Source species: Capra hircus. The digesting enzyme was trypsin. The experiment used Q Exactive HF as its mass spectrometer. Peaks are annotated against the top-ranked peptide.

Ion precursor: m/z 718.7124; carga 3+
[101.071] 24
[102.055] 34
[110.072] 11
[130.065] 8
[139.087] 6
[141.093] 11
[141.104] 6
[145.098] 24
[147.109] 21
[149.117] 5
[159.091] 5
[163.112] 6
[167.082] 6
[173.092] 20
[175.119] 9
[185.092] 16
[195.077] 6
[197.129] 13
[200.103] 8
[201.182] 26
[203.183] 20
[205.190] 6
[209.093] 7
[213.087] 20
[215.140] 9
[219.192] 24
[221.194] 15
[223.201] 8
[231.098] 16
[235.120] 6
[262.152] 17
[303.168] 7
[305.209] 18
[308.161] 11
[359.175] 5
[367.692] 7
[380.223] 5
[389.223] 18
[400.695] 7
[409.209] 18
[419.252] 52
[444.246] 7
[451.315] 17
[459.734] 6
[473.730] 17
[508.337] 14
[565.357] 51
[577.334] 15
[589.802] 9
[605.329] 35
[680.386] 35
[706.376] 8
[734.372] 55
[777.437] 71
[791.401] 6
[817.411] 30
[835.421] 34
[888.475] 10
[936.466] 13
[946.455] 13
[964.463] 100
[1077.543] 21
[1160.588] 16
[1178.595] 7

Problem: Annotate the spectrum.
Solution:
| m/z | ion |
|---|---|
| 451.315 | y1 +K(itraq8) |
| 508.337 | y2 +G |
| 565.357 | y3 +G |
| 680.386 | y4 +D |
| 777.437 | y5 +P |
| 389.223 | y5^2 |
| 419.252 | b1 +(itraq8)-N |
| 605.329 | b2 +W |
| 734.372 | b3 +E |
| 835.421 | b4 +T |
| 964.463 | b5 +E |
| 1077.543 | b6 +I |
| 1178.595 | b7 +T |
| 888.475 | y6-NH3 |
| 444.246 | y6-H2O^2 |
| 817.411 | b4-H2O |
| 946.455 | b5-H2O |
| 1160.588 | b7-H2O |
| 577.334 | a2 |
| 706.376 | a3 |
| 936.466 | a5 |
| 173.092 | int TA |
| 185.092 | int PD-CO |
| 197.129 | int IT-H2O |
| 200.103 | int AQ |
| 213.087 | int PD |
| 215.140 | int IT |
| 231.098 | int ET |
| 101.071 | Imm-Q |
| 102.055 | Imm-E |
| 159.091 | Imm-W |
| 305.209 | cleaved tag |

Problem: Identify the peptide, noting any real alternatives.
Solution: (itraq8)-NWETEITAQPDGGK(itraq8)
Est. probability: 99%

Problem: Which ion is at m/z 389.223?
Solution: m/z 389.223 is due to y5^2, that is, the last 5 residues (PDGGK), charge 2+.

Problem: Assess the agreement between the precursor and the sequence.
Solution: The deviation from the calculated m/z of 718.7144 is -2.8 ppm.